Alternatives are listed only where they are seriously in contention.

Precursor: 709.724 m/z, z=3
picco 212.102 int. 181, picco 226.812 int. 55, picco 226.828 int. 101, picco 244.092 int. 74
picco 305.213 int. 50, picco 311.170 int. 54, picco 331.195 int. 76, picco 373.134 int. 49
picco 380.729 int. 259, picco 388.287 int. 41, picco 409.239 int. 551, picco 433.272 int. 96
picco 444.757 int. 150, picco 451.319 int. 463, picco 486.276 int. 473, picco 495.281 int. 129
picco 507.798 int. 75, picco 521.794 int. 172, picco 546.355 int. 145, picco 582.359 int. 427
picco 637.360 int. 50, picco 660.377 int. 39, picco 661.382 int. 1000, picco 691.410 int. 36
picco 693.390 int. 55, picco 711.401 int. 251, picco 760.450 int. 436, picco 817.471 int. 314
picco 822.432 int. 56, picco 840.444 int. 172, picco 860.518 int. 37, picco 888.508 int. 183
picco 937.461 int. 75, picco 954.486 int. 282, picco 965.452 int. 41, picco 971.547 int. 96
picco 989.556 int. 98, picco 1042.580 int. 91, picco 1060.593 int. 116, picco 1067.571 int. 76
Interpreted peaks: 244.092 is internal NE; 305.213 is whole tag; 373.134 is internal NEE; 433.272 is b2; 451.319 is y1; 546.355 is b3; 582.359 is y2; 661.382 is b4; 693.390 is y3-H2O; 711.401 is y3; 760.450 is b5; 817.471 is b6; 822.432 is y4-H2O; 840.444 is y4; 860.518 is a7; 888.508 is b7; 937.461 is y5-NH3; 954.486 is y5; 971.547 is b8-H2O; 989.556 is b8; 1042.580 is b9-H2O; 1060.593 is b9; 1067.571 is y6
Leading candidate: (tmtpro)-GALDVGATAINEEMK(tmtpro) (0.99)
Calculated monoisotopic mass: 2126.1539 Da | Share of listed intensity explained: 65% | Bonds covered: 13 of 14

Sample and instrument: Digested with trypsin. The peptides were measured on Orbitrap Fusion Lumos.